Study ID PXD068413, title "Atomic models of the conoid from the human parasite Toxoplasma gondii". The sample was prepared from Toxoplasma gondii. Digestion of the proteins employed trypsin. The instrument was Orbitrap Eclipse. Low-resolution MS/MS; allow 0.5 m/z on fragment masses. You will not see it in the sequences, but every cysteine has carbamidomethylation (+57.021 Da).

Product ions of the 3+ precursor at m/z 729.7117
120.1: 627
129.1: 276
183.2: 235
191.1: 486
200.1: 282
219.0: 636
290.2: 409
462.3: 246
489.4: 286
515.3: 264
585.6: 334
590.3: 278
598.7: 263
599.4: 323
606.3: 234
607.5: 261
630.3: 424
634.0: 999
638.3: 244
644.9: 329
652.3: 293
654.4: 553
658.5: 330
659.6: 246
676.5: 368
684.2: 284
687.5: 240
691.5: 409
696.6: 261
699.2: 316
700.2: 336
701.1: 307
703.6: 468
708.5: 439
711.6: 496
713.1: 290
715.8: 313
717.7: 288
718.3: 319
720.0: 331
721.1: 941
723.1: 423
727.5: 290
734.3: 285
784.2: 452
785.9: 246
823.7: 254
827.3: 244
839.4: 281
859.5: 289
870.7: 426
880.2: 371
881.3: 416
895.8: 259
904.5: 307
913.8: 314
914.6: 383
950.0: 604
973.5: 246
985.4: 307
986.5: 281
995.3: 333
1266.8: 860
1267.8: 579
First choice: FAAASSSSIVPHQVASSAGSLGR
Posterior probability: 99%
Modified residues: none; Molecular formula: C93H151N29O32; Matched intensity: 32%; Backbone bonds with an ion: 9 of 22; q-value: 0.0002; Source protein: non-specific serine/threonine protein kinase (TGME49_229630, S8F350); Species: Toxoplasma gondii; Order not shown by the fragments: F1-A2, A4-S5, S7-V10, H12-Q13, V14-A15, S16-A18, G19-R23
What each peak is: {"imm. F": 120.1, "a2+": 191.1, "b2+": 219.0, "b3+": 290.2, "y5+": 489.4, "y12++": 585.6, "y13++": 634.0, "b15++": 727.5, "y8+": 734.3, "y17++": 827.3, "y18++": 870.7, "y10+": 904.5, "y20++": 950.0, "y21++": 985.4, "y13+": 1266.8, "y13+ isotope": 1267.8}